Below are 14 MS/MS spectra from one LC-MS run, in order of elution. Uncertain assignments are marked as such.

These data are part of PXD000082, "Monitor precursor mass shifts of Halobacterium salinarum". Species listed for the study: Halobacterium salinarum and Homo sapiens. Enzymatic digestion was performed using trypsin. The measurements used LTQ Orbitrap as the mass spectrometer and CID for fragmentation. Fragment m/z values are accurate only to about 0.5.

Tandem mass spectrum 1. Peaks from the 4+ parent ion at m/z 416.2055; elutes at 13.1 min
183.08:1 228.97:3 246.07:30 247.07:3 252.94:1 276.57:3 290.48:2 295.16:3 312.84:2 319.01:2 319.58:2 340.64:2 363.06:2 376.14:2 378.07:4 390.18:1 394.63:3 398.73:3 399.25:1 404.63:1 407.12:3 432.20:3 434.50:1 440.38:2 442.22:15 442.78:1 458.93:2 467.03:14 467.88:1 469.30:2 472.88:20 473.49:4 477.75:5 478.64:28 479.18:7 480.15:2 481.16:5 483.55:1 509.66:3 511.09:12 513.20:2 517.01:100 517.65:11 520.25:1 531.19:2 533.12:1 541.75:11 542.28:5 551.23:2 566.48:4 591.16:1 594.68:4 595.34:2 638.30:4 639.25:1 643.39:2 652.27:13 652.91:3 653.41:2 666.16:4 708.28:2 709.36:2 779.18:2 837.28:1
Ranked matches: {"IDDHVGAASAGHVADAR": "99%"}
Molecular formula: C68H108N24O25
Protein's organism: Halobacterium salinarum
Measured neutral mass: 1660.793 Da
Peak assignments:
y2	246.07
y8^2	398.73
y4	432.20
y9^2	442.22
b15-H2O^3	467.03
y10^2	477.75
y15^3	478.64
b4	481.16
y16-H2O^3	511.09
y16^3	517.01
y5	531.19
y12^2	541.75
b12^2	566.48

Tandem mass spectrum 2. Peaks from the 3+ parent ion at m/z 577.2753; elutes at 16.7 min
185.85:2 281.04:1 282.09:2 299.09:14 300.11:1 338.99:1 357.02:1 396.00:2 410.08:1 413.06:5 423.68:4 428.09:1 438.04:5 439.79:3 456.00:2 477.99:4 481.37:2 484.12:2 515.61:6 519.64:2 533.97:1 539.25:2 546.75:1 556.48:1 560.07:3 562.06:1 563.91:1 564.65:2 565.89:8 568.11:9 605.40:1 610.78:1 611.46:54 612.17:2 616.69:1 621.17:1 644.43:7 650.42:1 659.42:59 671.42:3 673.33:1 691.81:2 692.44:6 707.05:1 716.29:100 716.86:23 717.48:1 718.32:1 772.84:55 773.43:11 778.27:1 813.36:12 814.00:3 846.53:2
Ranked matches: {"NAINPQMDGAPHPPDR": "99%"}
Molecular formula: C72H112N24O24S
Protein's organism: Halobacterium salinarum
Measured neutral mass: 1728.804 Da
Peak assignments:
b2	185.85
b3-NH3	282.09
b3	299.09
b4	413.06
y8^2	423.68
y13^3	477.99
y9^2	481.37
y4	484.12
y14^3	515.61
y15^3	539.25
y12^2	659.42
y13^2	716.29
y14^2	772.84

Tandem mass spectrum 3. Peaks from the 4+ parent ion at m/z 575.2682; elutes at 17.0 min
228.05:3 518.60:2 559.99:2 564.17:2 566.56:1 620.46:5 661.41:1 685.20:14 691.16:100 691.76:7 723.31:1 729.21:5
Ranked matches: {"INPDAHTVETHEGTEIEYDK": "60%"}
Measured neutral mass: 2297.044 Da
Peak assignments:
b2	228.05
y18-H2O^3	685.20
y18^3	691.16
y19^3	729.21

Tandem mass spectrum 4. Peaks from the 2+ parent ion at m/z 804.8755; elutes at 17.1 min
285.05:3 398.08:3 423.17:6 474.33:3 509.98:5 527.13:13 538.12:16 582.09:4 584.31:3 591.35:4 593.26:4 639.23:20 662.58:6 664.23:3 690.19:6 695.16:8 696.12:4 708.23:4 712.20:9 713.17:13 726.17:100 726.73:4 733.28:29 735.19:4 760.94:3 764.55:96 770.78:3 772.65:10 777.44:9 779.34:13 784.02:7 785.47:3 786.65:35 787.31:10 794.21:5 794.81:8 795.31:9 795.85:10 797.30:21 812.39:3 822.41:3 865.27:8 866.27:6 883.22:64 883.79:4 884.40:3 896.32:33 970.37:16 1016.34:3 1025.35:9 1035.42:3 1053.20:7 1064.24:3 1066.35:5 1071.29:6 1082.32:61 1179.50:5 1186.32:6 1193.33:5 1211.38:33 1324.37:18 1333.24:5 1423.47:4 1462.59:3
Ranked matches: {"GQVLEGEVASTDM[+15.9949]EK": "99%"}
Molecular formula: C65H109N17O28S
Protein's organism: Halobacterium salinarum
Measured neutral mass: 1607.736 Da
Peak assignments:
b3	285.05
b4	398.08
y3	423.17
b5	527.13
y4	538.12
b6	584.31
y5	639.23
b7-H2O	695.16
y6-H2O	708.23
y13^2	712.20
b7	713.17
y6	726.17
b8-H2O	794.21
b8-NH3	795.31
p-H2O^2	795.85
y7	797.30
b8	812.39
b9-H2O	865.27
b9	883.22
y8	896.32
b10	970.37
y9	1025.35
y10-H2O	1064.24
b11	1071.29
y10	1082.32
b12	1186.32
y11-H2O	1193.33
y11	1211.38
y12	1324.37
y13	1423.47
b14	1462.59

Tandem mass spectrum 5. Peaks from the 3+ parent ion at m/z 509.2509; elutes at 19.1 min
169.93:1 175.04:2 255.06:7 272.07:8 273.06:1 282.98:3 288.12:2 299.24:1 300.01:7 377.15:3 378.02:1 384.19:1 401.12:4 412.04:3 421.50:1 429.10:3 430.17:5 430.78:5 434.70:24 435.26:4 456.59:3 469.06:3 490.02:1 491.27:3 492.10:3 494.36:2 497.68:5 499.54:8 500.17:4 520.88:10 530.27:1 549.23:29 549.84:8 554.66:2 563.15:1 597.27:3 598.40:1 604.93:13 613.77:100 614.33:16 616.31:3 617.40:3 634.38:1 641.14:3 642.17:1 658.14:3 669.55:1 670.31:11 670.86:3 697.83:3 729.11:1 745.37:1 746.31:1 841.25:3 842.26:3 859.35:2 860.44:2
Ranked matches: {"WLEGGDDRPVPER": "99%"}
Molecular formula: C66H100N20O22
Protein's organism: Halobacterium salinarum
Measured neutral mass: 1524.731 Da
Peak assignments:
y1	175.04
a2 or b5^2	272.07
b2	300.01
y6^2	377.15
b3	429.10
y7^2	434.70
y8^2	492.10
y4	500.17
y9^2	520.88
y10^2	549.23
y5	597.27
y11-H2O^2	604.93
y11^2	613.77
b6	658.14
y12^2	670.31

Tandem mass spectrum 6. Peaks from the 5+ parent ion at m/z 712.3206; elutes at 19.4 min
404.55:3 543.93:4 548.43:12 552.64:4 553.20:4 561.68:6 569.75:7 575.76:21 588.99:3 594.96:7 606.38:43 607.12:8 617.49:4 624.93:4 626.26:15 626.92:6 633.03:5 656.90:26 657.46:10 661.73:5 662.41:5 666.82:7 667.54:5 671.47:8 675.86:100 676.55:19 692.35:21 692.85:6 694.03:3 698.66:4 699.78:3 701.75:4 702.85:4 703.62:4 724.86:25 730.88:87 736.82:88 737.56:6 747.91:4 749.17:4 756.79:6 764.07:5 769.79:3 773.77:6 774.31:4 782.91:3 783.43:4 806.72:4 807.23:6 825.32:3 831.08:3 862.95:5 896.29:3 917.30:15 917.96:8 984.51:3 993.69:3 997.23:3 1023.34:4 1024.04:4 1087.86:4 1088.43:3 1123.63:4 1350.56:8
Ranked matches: {"GEGPEESHEAVEVPVDDGPDEATPQVHPEHPDR": "90%"}
Molecular formula: C149H221N43O59
Protein's organism: Halobacterium salinarum
Measured neutral mass: 3556.567 Da
Peak assignments:
y10^2	606.38
b12^2	626.26
y11^2	656.90
y18^3	671.47
b13^2	675.86
y12^2	692.35
y20-H2O^3	730.88
y20^3	736.82
b18^2	917.30
b22^2	1123.63
b13	1350.56

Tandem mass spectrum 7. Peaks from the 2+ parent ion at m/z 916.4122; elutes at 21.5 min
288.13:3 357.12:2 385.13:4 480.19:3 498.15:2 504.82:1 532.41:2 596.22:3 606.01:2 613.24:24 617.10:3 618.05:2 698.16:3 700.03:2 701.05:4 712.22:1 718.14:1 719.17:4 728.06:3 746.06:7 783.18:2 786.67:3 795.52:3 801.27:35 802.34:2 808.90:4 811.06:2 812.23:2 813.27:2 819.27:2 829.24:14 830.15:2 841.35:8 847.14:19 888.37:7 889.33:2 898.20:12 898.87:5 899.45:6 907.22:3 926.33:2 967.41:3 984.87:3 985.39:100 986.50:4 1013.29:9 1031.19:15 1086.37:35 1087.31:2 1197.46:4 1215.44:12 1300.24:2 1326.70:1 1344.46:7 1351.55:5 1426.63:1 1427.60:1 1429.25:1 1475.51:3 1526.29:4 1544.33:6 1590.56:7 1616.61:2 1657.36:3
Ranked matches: {"LQDMEETPSPGDEDLR": "90%"}
Molecular formula: C74H118N20O32S
Protein's organism: Halobacterium salinarum
Measured neutral mass: 1830.810 Da
Peak assignments:
y2	288.13
b3	357.12
y3-H2O	385.13
b5	617.10
b6-H2O	728.06
b6	746.06
y7	801.27
y7+i	802.34
b7-H2O	829.24
b7	847.14
y8	888.37
y8+i	889.33
p-H2O^2	907.22
b8-H2O	926.33
y9-H2O	967.41
y9	985.39
y9+i	986.50
b9-H2O	1013.29
b9	1031.19
y10	1086.37
y10+i	1087.31
y11-H2O	1197.46
y11	1215.44
b12	1300.24
y12	1344.46
y13	1475.51
b14	1544.33
y14	1590.56

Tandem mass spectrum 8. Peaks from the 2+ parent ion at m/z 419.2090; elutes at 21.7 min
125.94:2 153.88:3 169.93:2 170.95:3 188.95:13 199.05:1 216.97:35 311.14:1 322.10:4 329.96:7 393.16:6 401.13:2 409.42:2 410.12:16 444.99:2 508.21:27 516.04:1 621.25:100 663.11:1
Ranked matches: {"SELDAFR": "99%"}
Molecular formula: C36H56N10O13
Protein's organism: Halobacterium salinarum
Measured neutral mass: 836.403 Da
Peak assignments:
a2	188.95
b2-H2O	199.05
b2	216.97
y2	322.10
b3	329.96
y3	393.16
p-H2O^2	410.12
b4	444.99
y4	508.21
b5	516.04
y5	621.25
b6	663.11

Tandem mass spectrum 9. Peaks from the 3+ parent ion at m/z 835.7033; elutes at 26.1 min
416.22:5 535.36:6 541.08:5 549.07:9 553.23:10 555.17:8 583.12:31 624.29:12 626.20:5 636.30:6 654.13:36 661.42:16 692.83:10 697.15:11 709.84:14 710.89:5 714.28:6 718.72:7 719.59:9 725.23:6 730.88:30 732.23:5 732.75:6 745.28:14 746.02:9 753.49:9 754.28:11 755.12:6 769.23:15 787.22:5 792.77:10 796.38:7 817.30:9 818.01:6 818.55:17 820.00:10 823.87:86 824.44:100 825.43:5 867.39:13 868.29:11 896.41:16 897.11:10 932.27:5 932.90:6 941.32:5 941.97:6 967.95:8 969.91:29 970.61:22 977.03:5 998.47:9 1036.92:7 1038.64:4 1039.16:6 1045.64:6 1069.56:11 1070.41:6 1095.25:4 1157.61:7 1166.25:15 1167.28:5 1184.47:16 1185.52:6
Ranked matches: {"EADNHFEAQAAHDAMNEAHGALR": "99%"}
Molecular formula: C103H153N35O37S
Protein's organism: Halobacterium salinarum
Measured neutral mass: 2504.088 Da
Peak assignments:
y4	416.22
b5-H2O or y16-H2O^3	549.07
y5	553.23
y6	624.29
y12^2 or b12^2	661.42
y19^3	692.83
b13-H2O^2	709.84
b6	714.28
b13^2	718.72
y20^3	730.88
y14^2	732.23
b14-H2O^2	745.28
y7	753.49
b14^2	754.28
y21^3	769.23
y22^3	792.77
y15^2	796.38
b15^2	820.00
y8	867.39
y17^2	896.41
b17^2	941.32
y18^2	969.91
b18^2	977.03
y9	998.47
y19^2	1038.64
y10	1069.56
y10+i	1070.41
b22^2	1166.25
y11 or b11	1184.47

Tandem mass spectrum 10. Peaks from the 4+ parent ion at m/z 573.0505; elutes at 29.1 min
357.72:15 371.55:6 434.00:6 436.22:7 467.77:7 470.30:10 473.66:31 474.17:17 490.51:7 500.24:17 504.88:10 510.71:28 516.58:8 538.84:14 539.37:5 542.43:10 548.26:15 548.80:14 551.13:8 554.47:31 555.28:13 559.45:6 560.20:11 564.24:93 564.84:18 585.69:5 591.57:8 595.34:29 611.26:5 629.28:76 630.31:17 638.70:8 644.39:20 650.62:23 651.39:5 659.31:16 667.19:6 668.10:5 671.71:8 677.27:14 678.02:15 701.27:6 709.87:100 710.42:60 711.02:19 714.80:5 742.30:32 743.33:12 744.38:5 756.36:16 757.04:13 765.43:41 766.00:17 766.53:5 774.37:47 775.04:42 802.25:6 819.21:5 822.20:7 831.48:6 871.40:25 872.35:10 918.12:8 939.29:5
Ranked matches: {"TRIEELETQLHHGEQEVIK": "99%"}
Molecular formula: C98H161N29O34
Protein's organism: Halobacterium salinarum
Measured neutral mass: 2288.173 Da
Peak assignments:
b7^2	436.22
y4-H2O or y8^2	470.30
y12^3	473.66
b4	500.24
y9^2	538.84
y14^3	554.47
y10^2	595.34
b5-H2O	611.26
b5	629.28
b5+i	630.31
y11^2	659.31
y12^2	709.87
b6	742.30
b6+i	743.33
y13^2	774.37
y7	802.25
b7	871.40
b7+i	872.35

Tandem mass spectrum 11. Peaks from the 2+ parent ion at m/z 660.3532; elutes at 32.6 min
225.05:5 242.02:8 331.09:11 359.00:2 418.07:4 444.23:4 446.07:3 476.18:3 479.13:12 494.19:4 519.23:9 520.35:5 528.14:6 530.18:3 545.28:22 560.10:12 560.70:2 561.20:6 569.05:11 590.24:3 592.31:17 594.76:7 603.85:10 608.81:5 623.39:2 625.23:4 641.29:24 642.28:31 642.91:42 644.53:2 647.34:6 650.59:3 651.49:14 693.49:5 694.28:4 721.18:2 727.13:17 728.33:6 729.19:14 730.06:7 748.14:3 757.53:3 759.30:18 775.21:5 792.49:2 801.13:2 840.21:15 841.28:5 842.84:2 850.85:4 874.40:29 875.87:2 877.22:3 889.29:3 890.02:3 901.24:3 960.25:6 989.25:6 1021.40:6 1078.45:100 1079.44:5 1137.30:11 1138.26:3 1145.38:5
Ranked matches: {"LQGFDVDTIGVR": "99%"}
Molecular formula: C58H94N16O19
Protein's organism: Halobacterium salinarum
Measured neutral mass: 1318.692 Da
Peak assignments:
b2-NH3	225.05
b2	242.02
y3	331.09
a4	418.07
y4	444.23
b4	446.07
y5-NH3	528.14
y5	545.28
b5	561.20
y11^2	603.85
b6-H2O or y6-H2O	642.28
p-H2O^2	651.49
y7	759.30
b7	775.21
y8	874.40
b9	989.25
y9	1021.40
y10	1078.45
y10+i	1079.44
b11	1145.38

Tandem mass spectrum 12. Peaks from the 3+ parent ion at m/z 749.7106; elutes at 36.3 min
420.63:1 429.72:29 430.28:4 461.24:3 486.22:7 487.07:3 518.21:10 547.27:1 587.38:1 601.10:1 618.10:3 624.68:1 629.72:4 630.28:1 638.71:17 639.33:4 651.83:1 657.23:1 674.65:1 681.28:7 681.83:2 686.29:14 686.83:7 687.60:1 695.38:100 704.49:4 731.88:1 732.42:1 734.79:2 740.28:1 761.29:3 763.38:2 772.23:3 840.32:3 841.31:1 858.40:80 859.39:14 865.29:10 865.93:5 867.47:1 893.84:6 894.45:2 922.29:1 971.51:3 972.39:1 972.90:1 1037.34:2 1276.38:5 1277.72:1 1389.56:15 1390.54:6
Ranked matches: {"SELGQPEHDLGLLPGWGGTQR": "90%"}
Molecular formula: C98H151N29O32
Protein's organism: Halobacterium salinarum
Measured neutral mass: 2246.110 Da
Peak assignments:
y8^2	429.72
y4	461.24
y9^2	486.22
y5	518.21
b12-H2O^2	629.72
b12^2	638.71
y6-H2O or b13-H2O^2	686.29
b13^2	695.38
y6	704.49
y7	761.29
b15^2	772.23
y8-H2O	840.32
y8-H2O+i	841.31
y8	858.40
y8+i	859.39
b16^2	865.29
b17^2	893.84
y9	971.51
y9+i	972.39
b13	1389.56
b13+i	1390.54

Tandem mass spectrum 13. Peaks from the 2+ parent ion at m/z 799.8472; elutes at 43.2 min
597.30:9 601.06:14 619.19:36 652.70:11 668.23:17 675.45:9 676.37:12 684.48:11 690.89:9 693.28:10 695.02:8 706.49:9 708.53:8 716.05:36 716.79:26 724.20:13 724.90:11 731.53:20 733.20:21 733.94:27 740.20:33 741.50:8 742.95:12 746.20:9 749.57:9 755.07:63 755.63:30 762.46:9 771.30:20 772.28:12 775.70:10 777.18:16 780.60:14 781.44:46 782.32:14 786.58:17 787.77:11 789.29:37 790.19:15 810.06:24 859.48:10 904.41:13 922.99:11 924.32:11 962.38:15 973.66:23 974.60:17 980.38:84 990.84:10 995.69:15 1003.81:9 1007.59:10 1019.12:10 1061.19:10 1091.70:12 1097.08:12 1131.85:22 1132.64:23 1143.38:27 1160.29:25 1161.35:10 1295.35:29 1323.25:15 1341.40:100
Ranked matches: {"GAEPTYGLDDFEDGL": "99%"}
Molecular formula: C70H99N15O28
Protein's organism: Halobacterium salinarum
Measured neutral mass: 1597.680 Da
Peak assignments:
b6-H2O	601.06
b6	619.19
b7	676.37
y6	695.02
b8-H2O	771.30
b8-H2O+i	772.28
b8	789.29
b8+i	790.19
y7	810.06
b9	904.41
y9	980.38
y10	1143.38
b12	1295.35
y12	1341.40

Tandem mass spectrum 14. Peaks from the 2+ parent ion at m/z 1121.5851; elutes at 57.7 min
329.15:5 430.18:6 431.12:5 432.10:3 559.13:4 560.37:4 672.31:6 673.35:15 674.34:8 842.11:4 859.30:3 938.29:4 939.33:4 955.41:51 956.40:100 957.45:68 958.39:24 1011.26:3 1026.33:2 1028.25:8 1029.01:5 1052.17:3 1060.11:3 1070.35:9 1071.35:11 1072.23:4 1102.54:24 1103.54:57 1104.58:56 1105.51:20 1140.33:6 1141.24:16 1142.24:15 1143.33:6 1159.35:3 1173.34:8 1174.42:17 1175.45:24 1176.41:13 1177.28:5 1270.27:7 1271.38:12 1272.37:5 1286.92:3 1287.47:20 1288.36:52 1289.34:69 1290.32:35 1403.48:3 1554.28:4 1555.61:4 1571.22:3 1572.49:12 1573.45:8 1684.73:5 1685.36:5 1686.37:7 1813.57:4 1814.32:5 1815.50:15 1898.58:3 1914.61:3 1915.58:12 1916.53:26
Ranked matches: {"LDALEALDDLAFPSVIETPGR": "90%"}
Molecular formula: C100H160N24O34
Protein's organism: Halobacterium salinarum
Measured neutral mass: 2241.156 Da
Peak assignments:
y3	329.15
y4	430.18
y5	559.13
y6	672.31
b9-NH3	939.33
y9	955.41
b9	956.40
b9+i	957.45
y10	1102.54
b11	1140.33
b12	1287.47